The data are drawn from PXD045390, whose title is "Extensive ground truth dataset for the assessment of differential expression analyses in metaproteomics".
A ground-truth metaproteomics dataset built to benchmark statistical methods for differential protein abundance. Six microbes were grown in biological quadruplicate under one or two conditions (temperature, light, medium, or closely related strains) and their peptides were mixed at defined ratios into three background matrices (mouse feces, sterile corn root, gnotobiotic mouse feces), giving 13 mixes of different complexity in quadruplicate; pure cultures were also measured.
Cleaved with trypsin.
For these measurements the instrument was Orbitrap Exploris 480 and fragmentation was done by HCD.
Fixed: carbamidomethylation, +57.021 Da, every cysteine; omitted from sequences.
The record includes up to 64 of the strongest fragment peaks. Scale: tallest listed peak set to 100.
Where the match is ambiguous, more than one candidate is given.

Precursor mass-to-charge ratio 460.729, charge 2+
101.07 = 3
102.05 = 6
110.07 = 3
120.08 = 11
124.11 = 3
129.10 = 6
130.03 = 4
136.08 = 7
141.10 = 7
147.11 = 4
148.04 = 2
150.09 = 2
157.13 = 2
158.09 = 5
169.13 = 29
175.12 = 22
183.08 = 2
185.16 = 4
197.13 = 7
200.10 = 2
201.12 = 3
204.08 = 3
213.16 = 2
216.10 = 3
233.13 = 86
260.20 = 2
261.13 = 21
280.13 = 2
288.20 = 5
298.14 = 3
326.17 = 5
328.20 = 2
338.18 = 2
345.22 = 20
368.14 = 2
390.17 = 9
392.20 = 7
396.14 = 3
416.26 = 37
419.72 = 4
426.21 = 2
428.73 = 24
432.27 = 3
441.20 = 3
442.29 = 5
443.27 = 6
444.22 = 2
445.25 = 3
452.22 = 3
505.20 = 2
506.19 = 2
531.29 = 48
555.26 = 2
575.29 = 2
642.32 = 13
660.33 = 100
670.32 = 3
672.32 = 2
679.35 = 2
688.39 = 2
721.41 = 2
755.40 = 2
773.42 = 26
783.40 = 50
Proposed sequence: M[Oxidation]LEDAGLR [99%]
Modifications: oxidation on M1
Chemical formula: C37H65N11O14S
Matched intensity: 68%
Assigned peaks:
101.07 = 3 [n/a]
102.05 = 6 [imm. E]
110.07 = 3 [n/a]
120.08 = 11 [n/a]
124.11 = 3 [n/a]
129.10 = 6 [n/a]
130.03 = 4 [n/a]
136.08 = 7 [n/a]
141.10 = 7 [n/a]
147.11 = 4 [n/a]
148.04 = 2 [n/a]
150.09 = 2 [n/a]
157.13 = 2 [n/a]
158.09 = 5 [y1-NH3]
169.13 = 29 [n/a]
175.12 = 22 [y1]
183.08 = 2 [n/a]
185.16 = 4 [n/a]
197.13 = 7 [b2-CH4SO]
200.10 = 2 [n/a]
201.12 = 3 [n/a]
204.08 = 3 [n/a]
213.16 = 2 [n/a]
216.10 = 3 [n/a]
233.13 = 86 [a2]
260.20 = 2 [n/a]
261.13 = 21 [b2]
280.13 = 2 [n/a]
288.20 = 5 [y2]
298.14 = 3 [n/a]
326.17 = 5 [b3-CH4SO]
328.20 = 2 [y3-NH3]
338.18 = 2 [n/a]
345.22 = 20 [y3]
368.14 = 2 [n/a]
390.17 = 9 [b3]
392.20 = 7 [n/a]
396.14 = 3 [n/a]
416.26 = 37 [y4]
419.72 = 4 [n/a]
426.21 = 2 [n/a]
428.73 = 24 [precursor-CH4SO++]
432.27 = 3 [n/a]
441.20 = 3 [b4-CH4SO]
442.29 = 5 [n/a]
443.27 = 6 [n/a]
444.22 = 2 [n/a]
445.25 = 3 [n/a]
452.22 = 3 [precursor-NH3++]
505.20 = 2 [b4]
506.19 = 2 [n/a]
531.29 = 48 [y5]
555.26 = 2 [n/a]
575.29 = 2 [n/a]
642.32 = 13 [y6-H2O]
660.33 = 100 [y6]
670.32 = 3 [n/a]
672.32 = 2 [n/a]
679.35 = 2 [n/a]
688.39 = 2 [n/a]
721.41 = 2 [n/a]
755.40 = 2 [y7-H2O]
773.42 = 26 [y7]
783.40 = 50 [n/a]